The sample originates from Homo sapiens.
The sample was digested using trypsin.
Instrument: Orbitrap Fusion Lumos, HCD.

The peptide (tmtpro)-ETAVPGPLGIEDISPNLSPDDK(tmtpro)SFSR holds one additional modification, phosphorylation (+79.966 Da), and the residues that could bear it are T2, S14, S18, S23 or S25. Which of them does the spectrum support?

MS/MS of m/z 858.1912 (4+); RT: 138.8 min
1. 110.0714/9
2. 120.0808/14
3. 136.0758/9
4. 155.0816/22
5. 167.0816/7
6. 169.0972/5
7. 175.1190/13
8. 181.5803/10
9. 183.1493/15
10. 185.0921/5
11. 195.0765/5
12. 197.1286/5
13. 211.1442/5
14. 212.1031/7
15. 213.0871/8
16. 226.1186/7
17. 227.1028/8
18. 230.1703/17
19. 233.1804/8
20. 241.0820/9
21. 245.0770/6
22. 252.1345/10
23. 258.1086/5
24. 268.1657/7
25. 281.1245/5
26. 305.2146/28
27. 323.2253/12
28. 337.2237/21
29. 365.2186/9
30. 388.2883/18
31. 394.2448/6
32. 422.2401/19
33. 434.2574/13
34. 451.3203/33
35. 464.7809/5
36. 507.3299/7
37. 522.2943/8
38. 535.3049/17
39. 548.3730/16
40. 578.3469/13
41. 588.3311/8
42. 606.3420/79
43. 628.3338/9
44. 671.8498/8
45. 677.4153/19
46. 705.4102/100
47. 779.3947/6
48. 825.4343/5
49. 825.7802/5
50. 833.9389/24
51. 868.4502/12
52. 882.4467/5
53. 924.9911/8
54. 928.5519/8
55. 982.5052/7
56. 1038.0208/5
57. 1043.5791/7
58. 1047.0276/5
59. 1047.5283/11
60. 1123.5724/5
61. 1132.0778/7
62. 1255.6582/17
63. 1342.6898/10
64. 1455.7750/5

The site of modification is S14; the peptide is (tmtpro)-ETAVPGPLGIEDIS(ph)PNLSPDDK(tmtpro)SFSR. y9²⁺ at 671.8498, y12²⁺ at 833.9389 and y9 at 1342.6898 can be matched with the modification on S14, but not with it on S18. Checked against y12²⁺ at 833.9389, y8 at 1255.6582 and y9 at 1342.6898: S14 fits, no fit for S23. It is S14, and not S25, that fits y12²⁺ at 833.9389, y8 at 1255.6582 and y9 at 1342.6898.

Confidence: 99%
Assignments:
mz,ion
120.0808,Imm-F
155.0816,int. PG
167.0816,int. SP-H2O
175.1190,y1
183.1493,int. PL-CO
185.0921,int. SP
197.1286,int. VP
211.1442,int. PL
212.1031,int. PN
213.0871,int. PD
245.0770,int. ED
252.1345,int. PGP
268.1657,int. AVP
305.2146,intact tag
365.2186,int. PGPL
422.2401,int. PGPLG
434.2574,b1
464.7809,y5²⁺
522.2943,y6²⁺
535.3049,b2
578.3469,a3
588.3311,b3-H2O
606.3420,b3
628.3338,y8²⁺
671.8498,y9²⁺
677.4153,a4
705.4102,b4
825.4343,y12-NH3²⁺
833.9389,y12²⁺
868.4502,y13-H3PO4²⁺
924.9911,y14-H3PO4²⁺
928.5519,y5
982.5052,y15-H3PO4²⁺
1043.5791,y6
1047.0276,y16-H3PO4²⁺
1047.5283,y16-H3PO4²⁺+i
1132.0778,y18-H3PO4²⁺
1255.6582,y8
1342.6898,y9
1455.7750,y10